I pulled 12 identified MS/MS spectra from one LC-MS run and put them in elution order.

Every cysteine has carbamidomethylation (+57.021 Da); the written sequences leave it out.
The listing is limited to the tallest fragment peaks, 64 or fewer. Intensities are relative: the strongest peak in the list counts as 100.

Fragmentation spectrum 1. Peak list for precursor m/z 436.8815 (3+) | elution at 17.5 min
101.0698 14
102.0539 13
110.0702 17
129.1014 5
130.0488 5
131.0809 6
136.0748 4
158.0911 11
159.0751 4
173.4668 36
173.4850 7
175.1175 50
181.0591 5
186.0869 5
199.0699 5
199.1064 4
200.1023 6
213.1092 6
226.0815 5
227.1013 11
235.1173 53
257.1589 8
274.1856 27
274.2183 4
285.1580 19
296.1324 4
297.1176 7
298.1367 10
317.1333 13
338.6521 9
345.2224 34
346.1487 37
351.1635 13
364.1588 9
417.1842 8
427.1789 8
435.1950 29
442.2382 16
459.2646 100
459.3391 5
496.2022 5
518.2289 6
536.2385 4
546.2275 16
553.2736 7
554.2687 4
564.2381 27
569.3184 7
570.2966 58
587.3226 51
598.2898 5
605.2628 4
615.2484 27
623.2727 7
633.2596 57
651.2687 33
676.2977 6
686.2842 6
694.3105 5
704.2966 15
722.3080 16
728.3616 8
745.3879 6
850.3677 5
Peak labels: 175.1175 [y1 +R] | 274.1856 [y2 +V] | 345.2224 [y3 +A] | 459.2646 [y4 +N] | 587.3226 [y5 +Q] | 745.3879 [y7 +SA] | 235.1173 [b2 +HP] | 364.1588 [b3 +E] | 435.1950 [b4 +A] | 564.2381 [b5 +E] | 651.2687 [b6 +S] | 722.3080 [b7 +A] | 850.3677 [b8 +Q] | 518.2289 [b10^2 +NA] | 158.0911 [y1-NH3] | 257.1589 [y2-NH3] | 442.2382 [y4-NH3] | 570.2966 [y5-NH3] | 728.3616 [y7-NH3] | 346.1487 [b3-H2O] | 417.1842 [b4-H2O] | 546.2275 [b5-H2O] | 633.2596 [b6-H2O] | 317.1333 [b6-H2O^2] | 704.2966 [b7-H2O] | 623.2727 [a6] | 694.3105 [a7] | 131.0809 [internal-SA-CO] | 159.0751 [internal-SA] | 186.0869 [internal-NA] | 199.1064 [internal-PE-CO] | 200.1023 [internal-AQ] | 227.1013 [internal-PE] | 298.1367 [internal-PEA] | 427.1789 [internal-PEAE] | 101.0698 [immonium Q] | 102.0539 [immonium E] | 110.0702 [immonium H]
Shortlist:
* HPEAESAQNAVR | 99%

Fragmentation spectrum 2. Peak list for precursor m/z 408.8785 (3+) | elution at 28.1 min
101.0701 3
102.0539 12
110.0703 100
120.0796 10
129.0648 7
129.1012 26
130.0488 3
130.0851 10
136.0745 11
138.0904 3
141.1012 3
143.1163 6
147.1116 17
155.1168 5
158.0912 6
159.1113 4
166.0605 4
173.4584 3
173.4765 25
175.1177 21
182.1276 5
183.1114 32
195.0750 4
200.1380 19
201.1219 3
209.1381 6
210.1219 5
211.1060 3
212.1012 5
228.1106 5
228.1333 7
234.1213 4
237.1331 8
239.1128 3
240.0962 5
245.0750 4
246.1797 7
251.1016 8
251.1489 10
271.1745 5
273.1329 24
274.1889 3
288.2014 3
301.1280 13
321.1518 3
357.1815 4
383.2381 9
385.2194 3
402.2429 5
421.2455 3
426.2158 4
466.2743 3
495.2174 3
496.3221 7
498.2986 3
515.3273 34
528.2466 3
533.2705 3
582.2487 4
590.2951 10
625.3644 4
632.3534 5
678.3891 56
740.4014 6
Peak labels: 147.1116 [y1 +K] | 246.1797 [y2 +V] | 383.2381 [y3 +H] | 496.3221 [y4 +L] | 625.3644 [y5 +E] | 228.1333 [b2 +QV] | 129.1012 [y1-H2O] | 130.0851 [y1-NH3] | 426.2158 [y7-NH3^2] | 210.1219 [b2-H2O] | 211.1060 [b2-NH3] | 582.2487 [b5-H2O] | 101.0701 [a1] | 200.1380 [a2] | 495.2174 [internal-DELH] | 102.0539 [immonium E] | 110.0703 [immonium H]
Shortlist:
* QVEQDELHVK | 99%

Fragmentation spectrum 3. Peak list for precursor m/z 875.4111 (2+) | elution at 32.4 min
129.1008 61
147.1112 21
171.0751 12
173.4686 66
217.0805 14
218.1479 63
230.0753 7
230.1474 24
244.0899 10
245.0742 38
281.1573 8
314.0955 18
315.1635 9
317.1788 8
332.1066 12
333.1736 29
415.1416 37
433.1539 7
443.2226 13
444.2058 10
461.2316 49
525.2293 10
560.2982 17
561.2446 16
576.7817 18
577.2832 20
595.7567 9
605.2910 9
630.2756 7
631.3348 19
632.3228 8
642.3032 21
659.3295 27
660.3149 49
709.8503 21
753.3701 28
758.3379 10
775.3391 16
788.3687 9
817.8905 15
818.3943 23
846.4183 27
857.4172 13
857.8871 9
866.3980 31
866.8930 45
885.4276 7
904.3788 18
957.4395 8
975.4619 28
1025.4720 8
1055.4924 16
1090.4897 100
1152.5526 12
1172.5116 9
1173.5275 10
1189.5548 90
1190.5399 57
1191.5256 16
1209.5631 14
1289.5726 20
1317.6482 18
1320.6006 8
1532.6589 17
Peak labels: 147.1112 [y1 +K] | 218.1479 [y2 +A] | 333.1736 [y3 +D] | 461.2316 [y4 +Q] | 560.2982 [y5 +V] | 631.3348 [y6 +A] | 846.4183 [y8 +SQ] | 975.4619 [y9 +E] | 1090.4897 [y10 +D] | 1189.5548 [y11 +V] | 1317.6482 [y12 +K] | 659.3295 [y12^2] | 709.8503 [y13^2 +T] | 753.3701 [y14^2 +S] | 817.8905 [y15^2 +E] | 245.0742 [b2 +DE] | 332.1066 [b3 +S] | 433.1539 [b4 +T] | 561.2446 [b5 +K] | 660.3149 [b6 +V] | 775.3391 [b7 +D] | 904.3788 [b8 +E] | 595.7567 [b11^2 +SQA] | 1289.5726 [b12 +V] | 1532.6589 [b14 +QD] | 129.1008 [y1-H2O] | 315.1635 [y3-H2O] | 443.2226 [y4-H2O] | 444.2058 [y4-NH3] | 314.0955 [b3-H2O] | 415.1416 [b4-H2O] | 642.3032 [b6-H2O] | 217.0805 [a2] | 632.3228 [a6] | 866.3980 [precursor-H2O^2] | 866.8930 [precursor-NH3^2] | 230.1474 [internal-TK] | 244.0899 [internal-QD] | 317.1788 [internal-STK] | 818.3943 [y15^2+i]
Shortlist:
* DESTKVDESQAVQDAK | 99%

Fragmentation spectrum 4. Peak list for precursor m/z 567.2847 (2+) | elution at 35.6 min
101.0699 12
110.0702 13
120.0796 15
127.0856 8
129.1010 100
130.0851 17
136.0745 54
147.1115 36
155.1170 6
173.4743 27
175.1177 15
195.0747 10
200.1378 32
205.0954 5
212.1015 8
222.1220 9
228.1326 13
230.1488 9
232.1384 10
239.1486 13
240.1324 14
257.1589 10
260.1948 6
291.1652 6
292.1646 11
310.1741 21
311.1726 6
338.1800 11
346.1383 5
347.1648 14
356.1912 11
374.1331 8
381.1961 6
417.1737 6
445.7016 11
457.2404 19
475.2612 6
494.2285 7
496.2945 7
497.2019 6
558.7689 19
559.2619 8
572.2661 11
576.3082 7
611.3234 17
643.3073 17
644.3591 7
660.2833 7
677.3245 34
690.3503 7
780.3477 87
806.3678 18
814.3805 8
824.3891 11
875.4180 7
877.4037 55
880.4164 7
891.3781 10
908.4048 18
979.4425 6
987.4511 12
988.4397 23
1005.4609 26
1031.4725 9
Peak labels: 147.1115 [y1 +K] | 310.1741 [y2 +Y] | 457.2404 [y3 +F] | 572.2661 [y4 +D] | 643.3073 [y5 +A] | 806.3678 [y6 +Y] | 877.4037 [y7 +A] | 1005.4609 [y8 +Q] | 257.1589 [b2 +KQ] | 677.3245 [b6] | 824.3891 [b7 +F] | 987.4511 [b8 +Y] | 494.2285 [b8^2] | 129.1010 [y1-H2O] | 130.0851 [y1-NH3] | 292.1646 [y2-H2O] | 988.4397 [y8-NH3] | 239.1486 [b2-H2O] | 240.1324 [b2-NH3] | 311.1726 [b3-NH3] | 558.7689 [precursor-NH3^2] | 497.2019 [internal-YADF] | 101.0699 [immonium Q] | 120.0796 [immonium F] | 136.0745 [immonium Y]
Shortlist:
* KQAYADFYK | 99%

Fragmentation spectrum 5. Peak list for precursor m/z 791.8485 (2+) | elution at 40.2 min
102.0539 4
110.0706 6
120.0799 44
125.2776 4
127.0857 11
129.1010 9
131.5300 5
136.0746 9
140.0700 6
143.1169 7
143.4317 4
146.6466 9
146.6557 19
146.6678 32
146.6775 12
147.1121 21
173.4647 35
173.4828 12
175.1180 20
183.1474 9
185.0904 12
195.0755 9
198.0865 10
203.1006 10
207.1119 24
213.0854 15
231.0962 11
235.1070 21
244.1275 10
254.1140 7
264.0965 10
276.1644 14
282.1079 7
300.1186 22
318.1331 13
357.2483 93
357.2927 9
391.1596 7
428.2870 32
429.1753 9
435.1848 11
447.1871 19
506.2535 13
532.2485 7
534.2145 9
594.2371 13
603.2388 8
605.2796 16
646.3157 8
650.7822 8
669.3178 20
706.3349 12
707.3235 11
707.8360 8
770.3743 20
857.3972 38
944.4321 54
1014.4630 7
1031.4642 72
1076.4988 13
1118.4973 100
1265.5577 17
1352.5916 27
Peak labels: 175.1180 [y1 +R] | 276.1644 [y2 +T] | 506.2535 [y4 +TE] | 669.3178 [y5 +Y] | 770.3743 [y6 +T] | 857.3972 [y7 +S] | 944.4321 [y8 +S] | 1031.4642 [y9 +S] | 1118.4973 [y10 +S] | 1265.5577 [y11 +F] | 1352.5916 [y12 +S] | 231.0962 [b2 +ET] | 318.1331 [b3 +S] | 213.0854 [b2-H2O] | 300.1186 [b3-H2O] | 447.1871 [b4-H2O] | 534.2145 [b5-H2O] | 102.0539 [a1] | 203.1006 [a2] | 207.1119 [internal-SF-CO] | 235.1070 [internal-SF] | 120.0799 [immonium F] | 136.0746 [immonium Y]
Shortlist:
* ETSFSSSSTYTETR | 99%

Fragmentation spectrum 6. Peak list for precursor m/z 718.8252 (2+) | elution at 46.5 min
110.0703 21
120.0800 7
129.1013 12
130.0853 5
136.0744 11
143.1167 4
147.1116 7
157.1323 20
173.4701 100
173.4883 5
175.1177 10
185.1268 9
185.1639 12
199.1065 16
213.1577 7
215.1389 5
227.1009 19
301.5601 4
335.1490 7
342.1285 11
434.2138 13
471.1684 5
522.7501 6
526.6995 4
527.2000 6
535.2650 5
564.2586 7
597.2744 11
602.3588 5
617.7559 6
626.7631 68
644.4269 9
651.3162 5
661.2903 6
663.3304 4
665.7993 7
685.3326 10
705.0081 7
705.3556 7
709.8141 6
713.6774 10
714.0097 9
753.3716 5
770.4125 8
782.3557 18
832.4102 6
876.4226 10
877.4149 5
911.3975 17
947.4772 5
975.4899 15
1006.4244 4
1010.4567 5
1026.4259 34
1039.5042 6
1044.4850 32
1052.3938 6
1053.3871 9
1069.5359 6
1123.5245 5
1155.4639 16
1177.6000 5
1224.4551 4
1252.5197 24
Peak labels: 175.1177 [y1 +R] | 335.1490 [y2 +C] | 434.2138 [y3 +V] | 597.2744 [y4 +Y] | 782.3557 [y6 +GQ] | 911.3975 [y7 +E] | 1026.4259 [y8 +D] | 1155.4639 [y9 +E] | 1252.5197 [y10 +P] | 626.7631 [y10^2] | 185.1268 [b2 +AL] | 617.7559 [y10-H2O^2] | 157.1323 [a2] | 709.8141 [precursor-H2O^2] | 342.1285 [internal-PED] | 471.1684 [internal-PEDE] | 136.0744 [immonium Y]
Shortlist:
* ALPEDEGQYVCR | 99%

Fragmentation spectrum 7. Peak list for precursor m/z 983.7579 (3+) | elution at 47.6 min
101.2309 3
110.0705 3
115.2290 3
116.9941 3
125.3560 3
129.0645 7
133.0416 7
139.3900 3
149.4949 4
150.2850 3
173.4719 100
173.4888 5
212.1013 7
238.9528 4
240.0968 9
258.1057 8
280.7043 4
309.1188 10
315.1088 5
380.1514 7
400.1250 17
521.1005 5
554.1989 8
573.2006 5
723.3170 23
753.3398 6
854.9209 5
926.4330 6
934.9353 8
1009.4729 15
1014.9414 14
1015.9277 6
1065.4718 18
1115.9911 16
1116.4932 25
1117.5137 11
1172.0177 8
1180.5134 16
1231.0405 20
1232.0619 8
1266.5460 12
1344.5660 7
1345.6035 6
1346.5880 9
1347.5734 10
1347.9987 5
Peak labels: 723.3170 [y6] | 1009.4729 [y9 +GTK] | 854.9209 [y17^2] | 934.9353 [y18^2 +C] | 1014.9414 [y19^2 +C] | 1065.4718 [y20^2 +T] | 1115.9911 [y21^2 +T] | 1180.5134 [y22^2 +E] | 1231.0405 [y23^2 +T] | 1266.5460 [y24^2 +A] | 1346.5880 [y25^2 +C] | 258.1057 [b2 +EQ] | 926.4330 [y18-NH3^2] | 1172.0177 [y22-NH3^2] | 240.0968 [b2-H2O] | 400.1250 [b3-H2O] | 573.2006 [b5-NH3] | 129.0645 [internal-GA] | 133.0416 [immonium C(cam)] | 1116.4932 [y21^2+i]
Shortlist:
* EQCATETTCCSAQATGAIGTKPFCSGR | 90%

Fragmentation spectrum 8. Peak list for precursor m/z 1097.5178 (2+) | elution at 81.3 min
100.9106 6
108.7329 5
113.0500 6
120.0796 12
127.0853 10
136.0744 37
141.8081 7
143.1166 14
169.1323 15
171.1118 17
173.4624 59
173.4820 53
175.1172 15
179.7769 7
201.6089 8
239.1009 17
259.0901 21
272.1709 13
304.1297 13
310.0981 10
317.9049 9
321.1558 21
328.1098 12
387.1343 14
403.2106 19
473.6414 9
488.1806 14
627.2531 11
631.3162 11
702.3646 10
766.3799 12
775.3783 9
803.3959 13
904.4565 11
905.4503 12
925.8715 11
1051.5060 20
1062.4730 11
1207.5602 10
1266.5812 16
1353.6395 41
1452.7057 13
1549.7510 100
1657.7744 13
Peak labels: 175.1172 [y1 +R] | 272.1709 [y2 +P] | 403.2106 [y3 +M] | 631.3162 [y5 +LD] | 702.3646 [y6 +A] | 803.3959 [y7 +T] | 904.4565 [y8 +T] | 1051.5060 [y9 +F] | 1266.5812 [y11 +NT] | 1353.6395 [y12 +S] | 1452.7057 [y13 +V] | 1549.7510 [y14 +P] | 775.3783 [y14^2] | 171.1118 [b2 +GL] | 766.3799 [y14-H2O^2] | 627.2531 [b6-H2O] | 143.1166 [a2] | 259.0901 [internal-EE] | 120.0796 [immonium F]
Shortlist:
* GLEESEPVSNTFTTALDMPR | 99%

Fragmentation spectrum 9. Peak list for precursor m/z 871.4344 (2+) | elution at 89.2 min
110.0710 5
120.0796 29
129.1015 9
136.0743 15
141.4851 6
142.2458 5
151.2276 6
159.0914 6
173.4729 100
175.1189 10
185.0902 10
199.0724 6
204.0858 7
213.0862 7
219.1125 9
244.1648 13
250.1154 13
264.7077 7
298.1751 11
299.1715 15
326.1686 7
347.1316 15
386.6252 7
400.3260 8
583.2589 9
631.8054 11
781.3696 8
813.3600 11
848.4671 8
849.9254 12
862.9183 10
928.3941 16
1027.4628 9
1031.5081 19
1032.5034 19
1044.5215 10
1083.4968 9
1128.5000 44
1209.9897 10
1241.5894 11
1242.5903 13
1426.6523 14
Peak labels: 175.1189 [y1 +R] | 583.2589 [y5] | 813.3600 [y7 +MV] | 928.3941 [y8 +D] | 1027.4628 [y9 +V] | 1128.5000 [y10 +T] | 1241.5894 [y11 +I] | 1426.6523 [y13 +GQ] | 185.0902 [b2-H2O] | 298.1751 [b3-H2O] | 862.9183 [precursor-NH3^2] | 136.0743 [immonium Y] | 1242.5903 [y11+i]
Shortlist:
* TTIGQITVDMVYGGMR | 90%

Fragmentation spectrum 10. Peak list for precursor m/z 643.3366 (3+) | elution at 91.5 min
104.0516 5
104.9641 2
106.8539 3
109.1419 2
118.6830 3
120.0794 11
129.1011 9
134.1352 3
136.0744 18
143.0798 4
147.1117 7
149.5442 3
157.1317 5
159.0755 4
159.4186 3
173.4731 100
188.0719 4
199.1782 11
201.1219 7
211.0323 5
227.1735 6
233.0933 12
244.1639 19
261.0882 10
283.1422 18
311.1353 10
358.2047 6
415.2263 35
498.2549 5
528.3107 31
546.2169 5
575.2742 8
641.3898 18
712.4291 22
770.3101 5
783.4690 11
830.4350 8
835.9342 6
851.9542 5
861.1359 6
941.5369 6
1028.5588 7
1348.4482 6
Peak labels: 147.1117 [y1 +K] | 244.1639 [y2 +P] | 358.2047 [y3 +N] | 415.2263 [y4 +G] | 528.3107 [y5 +L] | 641.3898 [y6 +I] | 712.4291 [y7 +A] | 783.4690 [y8 +A] | 941.5369 [y10 +SA] | 1028.5588 [y11 +S] | 311.1353 [b2 +YF] | 129.1011 [y1-H2O] | 770.3101 [b7-NH3] | 283.1422 [a2] | 143.0798 [internal-AA] | 159.0755 [internal-GT] | 199.1782 [internal-IL-CO] | 201.1219 [internal-LS] | 227.1735 [internal-IL] | 120.0794 [immonium F] | 136.0744 [immonium Y]
Shortlist:
* YFGTFGNLSSAAAILGNPK | 99%

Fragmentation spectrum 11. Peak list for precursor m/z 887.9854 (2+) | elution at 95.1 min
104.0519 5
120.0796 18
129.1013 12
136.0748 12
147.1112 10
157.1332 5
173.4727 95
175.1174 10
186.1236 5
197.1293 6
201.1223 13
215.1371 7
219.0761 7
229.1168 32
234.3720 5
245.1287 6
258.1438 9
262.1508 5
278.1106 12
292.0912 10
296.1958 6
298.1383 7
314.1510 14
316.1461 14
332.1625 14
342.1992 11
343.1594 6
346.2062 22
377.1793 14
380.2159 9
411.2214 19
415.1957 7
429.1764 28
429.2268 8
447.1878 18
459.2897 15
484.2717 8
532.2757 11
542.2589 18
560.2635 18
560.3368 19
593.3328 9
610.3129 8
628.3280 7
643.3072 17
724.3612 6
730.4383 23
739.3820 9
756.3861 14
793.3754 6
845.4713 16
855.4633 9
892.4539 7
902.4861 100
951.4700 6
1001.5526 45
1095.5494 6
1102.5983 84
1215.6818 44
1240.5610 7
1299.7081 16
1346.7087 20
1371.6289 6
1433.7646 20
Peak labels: 147.1112 [y1 +K] | 346.2062 [y3 +AQ] | 459.2897 [y4 +L] | 560.3368 [y5 +T] | 730.4383 [y7 +GL] | 845.4713 [y8 +D] | 902.4861 [y9 +G] | 1001.5526 [y10 +V] | 1102.5983 [y11 +T] | 1215.6818 [y12 +L] | 1346.7087 [y13 +M] | 1433.7646 [y14 +S] | 229.1168 [b2 +ID] | 342.1992 [b3 +L] | 429.2268 [b4 +S] | 560.2635 [b5 +M] | 129.1013 [y1-H2O] | 258.1438 [y2-NH3] | 411.2214 [b4-H2O] | 542.2589 [b5-H2O] | 756.3861 [b7-H2O] | 855.4633 [b8-H2O] | 201.1223 [a2] | 532.2757 [a5] | 215.1371 [internal-LT] | 219.0761 [internal-SM] | 245.1287 [internal-ML] | 298.1383 [internal-DLS-H2O] | 314.1510 [internal-LSM-H2O] | 316.1461 [internal-DLS] | 332.1625 [internal-LSM] | 343.1594 [internal-GDGL] | 447.1878 [internal-DLSM] | 104.0519 [immonium M]
Shortlist:
* IDLSMLTVGDGLTLAQK | 99%

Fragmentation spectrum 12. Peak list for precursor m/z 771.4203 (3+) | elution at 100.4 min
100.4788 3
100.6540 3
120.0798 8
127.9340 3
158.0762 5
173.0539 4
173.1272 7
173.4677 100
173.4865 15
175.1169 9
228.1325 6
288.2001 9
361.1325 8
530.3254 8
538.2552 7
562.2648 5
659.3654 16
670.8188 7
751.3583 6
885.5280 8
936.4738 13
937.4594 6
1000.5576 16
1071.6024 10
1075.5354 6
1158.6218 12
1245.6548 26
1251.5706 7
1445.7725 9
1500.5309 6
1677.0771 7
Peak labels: 175.1169 [y1 +R] | 288.2001 [y2 +L] | 530.3254 [y4 +EL] | 659.3654 [y5 +E] | 885.5280 [y7 +LL] | 1000.5576 [y8 +D] | 1071.6024 [y9 +A] | 1158.6218 [y10 +S] | 1245.6548 [y11 +S] | 1445.7725 [y13 +SI] | 751.3583 [b8-NH3] | 936.4738 [b10-H2O] | 937.4594 [b10-NH3] | 228.1325 [internal-NI] | 361.1325 [internal-SSAD]
Shortlist:
* VNAGNIQAVSISSADLLEELLR | 90%

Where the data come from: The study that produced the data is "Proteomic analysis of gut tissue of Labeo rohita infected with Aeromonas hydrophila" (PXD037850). The sample material stems from Labeo rohita. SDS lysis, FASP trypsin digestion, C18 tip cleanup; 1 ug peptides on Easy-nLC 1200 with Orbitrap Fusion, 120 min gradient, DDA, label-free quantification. The sample: material: intestine tissue; treatment: vehicle (PBS injection); time: 48 hours post infection. Digestion: trypsin. Run on Orbitrap Fusion, fragmented with HCD.